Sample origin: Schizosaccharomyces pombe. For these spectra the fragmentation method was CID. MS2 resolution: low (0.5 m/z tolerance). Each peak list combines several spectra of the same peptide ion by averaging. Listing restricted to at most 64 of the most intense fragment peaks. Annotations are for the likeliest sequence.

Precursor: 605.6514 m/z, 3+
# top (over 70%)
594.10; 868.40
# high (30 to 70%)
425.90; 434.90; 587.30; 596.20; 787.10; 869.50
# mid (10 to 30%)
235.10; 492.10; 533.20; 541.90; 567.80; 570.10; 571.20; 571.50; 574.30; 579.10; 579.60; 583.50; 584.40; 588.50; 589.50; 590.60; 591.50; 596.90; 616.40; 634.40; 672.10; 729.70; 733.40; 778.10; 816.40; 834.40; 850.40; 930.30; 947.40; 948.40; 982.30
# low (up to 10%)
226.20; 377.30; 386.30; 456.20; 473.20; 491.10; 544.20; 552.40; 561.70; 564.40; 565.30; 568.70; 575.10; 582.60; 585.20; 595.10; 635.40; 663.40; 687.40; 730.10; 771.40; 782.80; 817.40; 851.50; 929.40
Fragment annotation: 226.20: b2-NH3 | 386.30: y7 2+ | 425.90: y8-H2O 2+ | 434.90: y8 2+ | 456.20: b4-NH3 | 473.20: b4 | 491.10: y9 2+ or b13 3+ | 533.20: y5 | 541.90: y10 2+ | 567.80: y15 3+ | 634.40: y6 | 635.40: y6 iso1 | 672.10: y12 2+ | 729.70: y13 2+ | 733.40: b6 | 771.40: y7 | 787.10: y14 2+ | 816.40: b7-H2O | 834.40: b7 | 868.40: y8 | 869.50: y8 iso1 | 929.40: b8-H2O | 947.40: b8 | 948.40: b8 iso1
Sequences that fit:
* NKDDFITIPHTTSLGR 99%
Modified residues: none | Calculated mass: 1813.9323 Da | Backbone bonds with an ion: 10 of 15